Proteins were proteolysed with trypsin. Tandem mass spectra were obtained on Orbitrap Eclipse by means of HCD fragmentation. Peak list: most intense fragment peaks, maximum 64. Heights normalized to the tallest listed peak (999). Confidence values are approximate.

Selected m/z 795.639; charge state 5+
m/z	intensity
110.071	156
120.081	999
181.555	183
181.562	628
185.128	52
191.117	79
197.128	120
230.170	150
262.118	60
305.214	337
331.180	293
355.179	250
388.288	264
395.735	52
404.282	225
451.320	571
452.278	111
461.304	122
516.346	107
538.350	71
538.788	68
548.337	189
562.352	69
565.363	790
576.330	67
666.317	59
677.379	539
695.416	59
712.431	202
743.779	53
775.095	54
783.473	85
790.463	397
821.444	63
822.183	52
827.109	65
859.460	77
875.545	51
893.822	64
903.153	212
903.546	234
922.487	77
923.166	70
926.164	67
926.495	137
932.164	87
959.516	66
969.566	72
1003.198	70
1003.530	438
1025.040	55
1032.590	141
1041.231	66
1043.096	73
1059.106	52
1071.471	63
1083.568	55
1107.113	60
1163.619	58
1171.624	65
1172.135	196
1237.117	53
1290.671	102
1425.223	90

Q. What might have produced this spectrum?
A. [+304.2071]-VGTDLLEEEITK[+304.2071]FEEHVQSVDIAAFNK[+304.2071]
Probability: 99%

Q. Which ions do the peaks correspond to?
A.
110.071	imm H
120.081	imm F
185.128	int IA
262.118	int FN
305.214	intact tag
404.282	b1
451.320	y1
461.304	b2
548.337	y2-NH3
562.352	b3
565.363	y2
677.379	b4
712.431	y3
783.473	y4
790.463	b5
827.109	b16+++
903.546	b6
1003.198	b21+++
1032.590	b7
1107.113	b14++
1171.624	b15++
1290.671	b9

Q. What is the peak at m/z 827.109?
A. The identity of the m/z 827.109 peak is b16+++: the first 16 residues (VGTDLLEEEITKFEEH), charge 3+.

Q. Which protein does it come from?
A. Elongation factor 1-delta (EEF1D, P29692), residues 254 to 280.

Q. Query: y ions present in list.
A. y1, y2, y3 and y4.